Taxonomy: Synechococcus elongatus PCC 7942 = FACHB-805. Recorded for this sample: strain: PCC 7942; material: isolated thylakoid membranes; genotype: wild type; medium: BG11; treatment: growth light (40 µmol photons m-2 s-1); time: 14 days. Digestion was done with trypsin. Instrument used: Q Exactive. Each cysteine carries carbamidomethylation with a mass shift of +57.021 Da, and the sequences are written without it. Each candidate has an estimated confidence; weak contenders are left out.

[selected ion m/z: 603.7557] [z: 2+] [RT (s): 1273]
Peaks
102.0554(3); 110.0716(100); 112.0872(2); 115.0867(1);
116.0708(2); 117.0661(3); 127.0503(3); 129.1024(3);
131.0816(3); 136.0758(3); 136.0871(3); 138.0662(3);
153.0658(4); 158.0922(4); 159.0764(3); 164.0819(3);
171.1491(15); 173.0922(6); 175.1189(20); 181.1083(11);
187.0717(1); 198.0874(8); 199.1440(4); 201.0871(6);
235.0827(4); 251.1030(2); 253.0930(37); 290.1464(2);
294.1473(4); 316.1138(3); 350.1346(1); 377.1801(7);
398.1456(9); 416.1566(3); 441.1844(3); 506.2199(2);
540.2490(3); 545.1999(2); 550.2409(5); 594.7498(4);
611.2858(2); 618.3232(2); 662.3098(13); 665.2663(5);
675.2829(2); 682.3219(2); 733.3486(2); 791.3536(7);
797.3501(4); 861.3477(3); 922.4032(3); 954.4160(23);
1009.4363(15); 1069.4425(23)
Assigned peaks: y1 = 175.1189, y2 = 290.1464, y3 = 377.1801, y4 = 506.2199, y6 = 662.3098, y7 = 791.3536, y8 = 954.4160, y9 = 1069.4425, b2 = 253.0930, b3 = 416.1566, b4 = 545.1999, y1-NH3 = 158.0922, b2-H2O = 235.0827, b3-H2O = 398.1456, precursor-H2O++ = 594.7498, int(EG-CO) = 159.0764, int(EG) = 187.0717, int(YEG) = 350.1346, imm(E) = 102.0554, imm(H) = 110.0716, imm(R-NH3) = 112.0872, imm(Y) = 136.0758
Call: HDYEGVESDR (0.99)
PTMs: none | Monoisotopic mass: 1205.4949 Da | Error: +1.6 ppm | Intensity explained: 66% | Cleavages seen: 8 of 9 | Protein: phosphoglucomutase (alpha-D-glucose-1,6-bisphosphate-dependent) (Synpcc7942_0156, Q31RY1) | Protein's organism: Synechococcus elongatus | Observed mass: 1205.497 Da | Order not shown by the fragments: G5-V6